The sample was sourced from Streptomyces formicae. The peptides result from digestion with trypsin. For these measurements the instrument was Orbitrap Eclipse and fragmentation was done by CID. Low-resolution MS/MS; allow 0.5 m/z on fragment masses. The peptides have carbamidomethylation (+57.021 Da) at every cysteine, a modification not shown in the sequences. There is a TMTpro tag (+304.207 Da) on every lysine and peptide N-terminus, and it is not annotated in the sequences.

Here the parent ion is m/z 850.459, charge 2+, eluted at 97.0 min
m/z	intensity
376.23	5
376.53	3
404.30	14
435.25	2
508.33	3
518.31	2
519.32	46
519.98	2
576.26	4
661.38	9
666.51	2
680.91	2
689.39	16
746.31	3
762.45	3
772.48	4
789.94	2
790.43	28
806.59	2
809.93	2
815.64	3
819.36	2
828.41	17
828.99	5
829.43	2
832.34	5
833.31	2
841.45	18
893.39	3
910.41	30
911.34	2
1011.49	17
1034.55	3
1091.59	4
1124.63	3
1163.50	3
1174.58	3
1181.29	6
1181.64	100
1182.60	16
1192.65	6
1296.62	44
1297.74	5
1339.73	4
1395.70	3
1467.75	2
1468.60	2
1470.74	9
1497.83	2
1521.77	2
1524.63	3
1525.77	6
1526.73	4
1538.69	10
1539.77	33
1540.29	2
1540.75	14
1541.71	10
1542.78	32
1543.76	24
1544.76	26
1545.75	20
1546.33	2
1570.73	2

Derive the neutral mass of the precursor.
Take the m/z, subtract 1.00728, multiply what remains by 2, and you get 1698.903 Da.

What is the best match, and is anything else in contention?
VDGLTPFGTFWR [0.99]

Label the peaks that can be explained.
376.23 a1 | 404.30 b1 | 508.33 y3 | 519.32 b2 | 576.26 b3 | 661.38 a4 | 666.51 y5 | 689.39 b4 | 762.45 a5 | 772.48 b5-H2O | 790.43 b5 | 841.45 precursor-H2O^2 | 893.39 y7-NH3 | 910.41 y7 | 911.34 y7 M+1 | 1011.49 y8 | 1034.55 b7 | 1091.59 b8 | 1124.63 y9 | 1163.50 y10-H2O | 1174.58 b9-H2O | 1181.64 y10 | 1182.60 y10 M+1 | 1192.65 b9 | 1296.62 y11 | 1297.74 y11 M+1 | 1339.73 b10 | 1497.83 a11 | 1525.77 b11 | 1526.73 b11 M+1

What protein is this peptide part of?
Maltose/maltodextrin ABC transporter, permease protein MalG (KY5_2225, A0A291Q6X4), residues 201 to 212 (not unique: other genes encoding it, 1).